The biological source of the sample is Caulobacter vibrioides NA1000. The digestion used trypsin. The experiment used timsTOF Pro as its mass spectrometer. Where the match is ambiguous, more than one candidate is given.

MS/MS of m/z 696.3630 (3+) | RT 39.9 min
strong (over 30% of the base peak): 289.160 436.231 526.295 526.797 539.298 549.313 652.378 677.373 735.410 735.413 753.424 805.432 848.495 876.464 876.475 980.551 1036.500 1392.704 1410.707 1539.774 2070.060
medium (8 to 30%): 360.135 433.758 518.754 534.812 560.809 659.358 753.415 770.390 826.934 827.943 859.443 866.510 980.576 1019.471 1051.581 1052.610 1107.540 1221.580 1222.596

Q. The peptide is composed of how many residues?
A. Its length is 19 residues.

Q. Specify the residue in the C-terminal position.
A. Arginine, written R.

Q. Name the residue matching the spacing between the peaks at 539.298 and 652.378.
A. The two peaks differ by 113.080; this matches leucine or isoleucine (L/I), residue mass 113.084.

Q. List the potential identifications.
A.
- RLPGDITLNAC[Carbamidomethyl]AQQLFGGR, almost certain, 99%

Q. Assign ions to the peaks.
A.
| m/z | ion |
|---|---|
| 289.160 | y3 |
| 436.231 | y4 |
| 549.313 | y5 |
| 677.373 | y6 |
| 805.432 | y7 |
| 876.464 | y8 |
| 1036.500 | y9 |
| 518.754 | y9++ |
| 1107.540 | y10 |
| 1221.580 | y11 |
| 539.298 | b5 |
| 652.378 | b6 |
| 753.424 | b7 |
| 866.510 | b8 |
| 433.758 | b8++ |
| 980.551 | b9 |
| 1051.581 | b10 |
| 526.295 | b10++ |
| 1410.707 | b13 |
| 859.443 | y8-NH3 |
| 1019.471 | y9-NH3 |
| 735.413 | b7-H2O |
| 848.495 | b8-H2O |
| 1392.704 | b13-H2O |
| 360.135 | internal C[Carbamidomethyl]AQ |
| 526.797 | b10++ iso1 |

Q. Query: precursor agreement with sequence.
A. Calc. m/z 696.3653, error -3.4 ppm.